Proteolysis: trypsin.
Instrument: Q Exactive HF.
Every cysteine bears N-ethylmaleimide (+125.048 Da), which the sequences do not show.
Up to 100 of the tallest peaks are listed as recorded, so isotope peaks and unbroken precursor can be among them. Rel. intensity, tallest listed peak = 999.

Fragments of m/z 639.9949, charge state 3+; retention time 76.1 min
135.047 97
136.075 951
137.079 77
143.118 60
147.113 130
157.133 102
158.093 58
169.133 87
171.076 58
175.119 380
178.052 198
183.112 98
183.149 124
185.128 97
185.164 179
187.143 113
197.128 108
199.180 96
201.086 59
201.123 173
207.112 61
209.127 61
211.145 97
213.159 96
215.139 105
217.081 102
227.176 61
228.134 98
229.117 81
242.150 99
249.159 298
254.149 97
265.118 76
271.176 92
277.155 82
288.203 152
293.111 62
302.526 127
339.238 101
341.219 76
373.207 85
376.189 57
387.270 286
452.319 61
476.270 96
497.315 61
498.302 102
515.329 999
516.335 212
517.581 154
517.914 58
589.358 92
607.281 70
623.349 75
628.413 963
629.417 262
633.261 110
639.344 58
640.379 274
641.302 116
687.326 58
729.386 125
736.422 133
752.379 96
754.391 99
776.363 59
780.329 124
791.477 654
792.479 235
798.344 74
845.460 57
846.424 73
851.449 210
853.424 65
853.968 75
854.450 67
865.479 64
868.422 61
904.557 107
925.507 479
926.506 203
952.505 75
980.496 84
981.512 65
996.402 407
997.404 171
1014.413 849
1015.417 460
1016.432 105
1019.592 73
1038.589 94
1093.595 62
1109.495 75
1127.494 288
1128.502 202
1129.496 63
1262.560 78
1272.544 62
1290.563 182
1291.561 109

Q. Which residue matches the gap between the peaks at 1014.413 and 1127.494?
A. The difference is 113.081, which corresponds to leucine or isoleucine (L/I), residue mass 113.084.

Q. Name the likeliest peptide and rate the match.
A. EYDRSFTDLYIQVIR (prob. 99%)

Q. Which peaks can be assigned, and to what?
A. 175.119 = y1 +R, 288.203 = y2 +I, 387.270 = y3 +V, 515.329 = y4 +Q, 628.413 = y5 +I, 791.477 = y6 +Y, 904.557 = y7 +L, 1019.592 = y8 +D, 293.111 = b2 +EY, 798.344 = b6, 1014.413 = b8 +TD, 1127.494 = b9 +L, 1290.563 = b10 +Y, 158.093 = y1-NH3, 271.176 = y2-NH3, 497.315 = y4-H2O, 498.302 = y4-NH3, 633.261 = b5-H2O, 780.329 = b6-H2O, 996.402 = b8-H2O, 1109.495 = b9-H2O, 1272.544 = b10-H2O, 265.118 = a2, 1262.560 = a10, 185.164 = int VI-CO, 201.123 = int DL-CO, 213.159 = int VI, 217.081 = int TD, 229.117 = int DL, 242.150 = int IQ, 249.159 = int LY-CO, 277.155 = int LY, 341.219 = int IQV, 136.075 = imm. Y, 137.079 = imm. Y isotope, 516.335 = y4 isotope, 629.417 = y5 isotope, 792.479 = y6 isotope, 997.404 = b8-H2O isotope, 1015.417 = b8 isotope, 1128.502 = b9 isotope, 1129.496 = b9 2nd isotope, 1291.561 = b10 isotope
Likely co-fragmented peptide: LNEHFLNTTDFLDTIK/3 at m/z 640.99, with 147.113 = y1, 228.134 = b2, 476.270 = y4, 589.358 = y5, 641.302 = b5, 736.422 = y6, 754.391 = b6, 851.449 = y7